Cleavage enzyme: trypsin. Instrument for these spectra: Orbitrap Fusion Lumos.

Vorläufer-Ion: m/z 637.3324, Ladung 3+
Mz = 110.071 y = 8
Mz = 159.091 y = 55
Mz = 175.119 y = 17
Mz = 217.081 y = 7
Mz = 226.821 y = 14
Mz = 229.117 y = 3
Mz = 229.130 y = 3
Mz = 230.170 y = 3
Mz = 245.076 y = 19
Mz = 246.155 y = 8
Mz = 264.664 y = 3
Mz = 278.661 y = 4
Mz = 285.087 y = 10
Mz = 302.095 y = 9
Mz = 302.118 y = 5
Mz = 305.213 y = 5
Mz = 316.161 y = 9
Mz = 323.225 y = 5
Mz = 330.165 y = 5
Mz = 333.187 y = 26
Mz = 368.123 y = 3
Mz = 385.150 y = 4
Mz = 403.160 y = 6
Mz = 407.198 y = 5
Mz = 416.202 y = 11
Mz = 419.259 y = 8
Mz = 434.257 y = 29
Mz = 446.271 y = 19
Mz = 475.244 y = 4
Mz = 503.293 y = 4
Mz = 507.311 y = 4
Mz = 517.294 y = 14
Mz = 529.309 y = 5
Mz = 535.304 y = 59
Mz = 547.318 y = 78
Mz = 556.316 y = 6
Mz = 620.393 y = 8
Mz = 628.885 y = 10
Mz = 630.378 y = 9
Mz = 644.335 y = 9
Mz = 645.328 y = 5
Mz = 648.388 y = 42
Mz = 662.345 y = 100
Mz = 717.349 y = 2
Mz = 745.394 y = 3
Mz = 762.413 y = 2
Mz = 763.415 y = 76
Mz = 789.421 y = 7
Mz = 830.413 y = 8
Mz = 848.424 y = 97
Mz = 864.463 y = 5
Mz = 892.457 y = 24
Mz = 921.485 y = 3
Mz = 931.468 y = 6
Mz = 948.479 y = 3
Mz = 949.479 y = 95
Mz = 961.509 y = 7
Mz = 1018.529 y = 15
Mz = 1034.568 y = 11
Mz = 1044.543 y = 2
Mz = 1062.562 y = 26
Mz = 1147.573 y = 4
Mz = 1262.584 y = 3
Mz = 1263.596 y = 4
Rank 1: [TMTpro]-ETIDEGLWDTLSAR (prob. 0.99)
Modifications: a TMTpro tag on the N-terminus
Chemical formula: C77[13C]7H133N19[15N]2O29
Calculated monoisotopic mass: 1908.9754 Da
Explained intensity: 89%
Cleavages seen: 13 of 13
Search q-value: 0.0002
Measured neutral mass: 1908.975 Da
Labelled peaks:
m/z 175.119: y1
m/z 246.155: y2
m/z 333.187: y3
m/z 446.271: y4
m/z 547.318: y5
m/z 662.345: y6
m/z 848.424: y7
m/z 961.509: y8
m/z 1018.529: y9
m/z 1147.573: y10
m/z 434.257: b1
m/z 535.304: b2
m/z 648.388: b3
m/z 763.415: b4
m/z 892.457: b5
m/z 949.479: b6
m/z 1062.562: b7
m/z 229.130: y2-NH3
m/z 316.161: y3-NH3
m/z 529.309: y5-H2O
m/z 644.335: y6-H2O
m/z 830.413: y7-H2O
m/z 416.202: y7-NH3 2+
m/z 517.294: b2-H2O
m/z 630.378: b3-H2O
m/z 931.468: b6-H2O
m/z 1044.543: b7-H2O
m/z 507.311: a2
m/z 620.393: a3
m/z 864.463: a5
m/z 921.485: a6
m/z 1034.568: a7
m/z 217.081: int(DT)
m/z 229.117: int(ID)
m/z 245.076: int(DE)
m/z 302.095: int(DEG)
m/z 330.165: int(TID)
m/z 385.150: int(WDT-H2O)
m/z 403.160: int(WDT)
m/z 159.091: imm. W
m/z 305.213: tag ion